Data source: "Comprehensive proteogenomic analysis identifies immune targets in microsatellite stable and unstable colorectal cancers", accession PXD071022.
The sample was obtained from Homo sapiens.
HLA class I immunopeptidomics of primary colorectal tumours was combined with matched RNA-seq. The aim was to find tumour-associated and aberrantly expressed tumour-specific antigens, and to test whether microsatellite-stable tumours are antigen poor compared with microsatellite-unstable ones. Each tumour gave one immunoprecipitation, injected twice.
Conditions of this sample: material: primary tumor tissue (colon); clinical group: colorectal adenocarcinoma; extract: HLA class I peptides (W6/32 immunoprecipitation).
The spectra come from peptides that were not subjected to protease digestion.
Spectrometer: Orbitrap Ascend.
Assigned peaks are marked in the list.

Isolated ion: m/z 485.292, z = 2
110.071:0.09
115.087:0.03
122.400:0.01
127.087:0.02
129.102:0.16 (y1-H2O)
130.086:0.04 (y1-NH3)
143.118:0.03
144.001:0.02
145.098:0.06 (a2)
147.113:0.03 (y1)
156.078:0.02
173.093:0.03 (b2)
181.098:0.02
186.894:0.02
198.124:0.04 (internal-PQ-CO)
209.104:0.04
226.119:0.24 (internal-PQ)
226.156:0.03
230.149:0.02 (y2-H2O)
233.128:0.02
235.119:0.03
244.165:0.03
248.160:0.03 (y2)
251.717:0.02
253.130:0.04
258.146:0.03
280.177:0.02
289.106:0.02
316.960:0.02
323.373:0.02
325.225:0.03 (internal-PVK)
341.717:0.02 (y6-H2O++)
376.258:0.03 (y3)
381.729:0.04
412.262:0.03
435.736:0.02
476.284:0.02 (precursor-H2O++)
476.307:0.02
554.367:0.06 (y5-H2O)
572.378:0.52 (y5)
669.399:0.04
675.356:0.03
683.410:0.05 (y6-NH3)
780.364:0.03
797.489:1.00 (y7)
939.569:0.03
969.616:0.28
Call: ATPQPVKTK 0.99
Elemental formula: C43H76N12O13
Calculated mass: 968.5655 Da
Protein: Bromodomain-containing protein 4 (BRD4, O60885)
Observed mass: 968.569 Da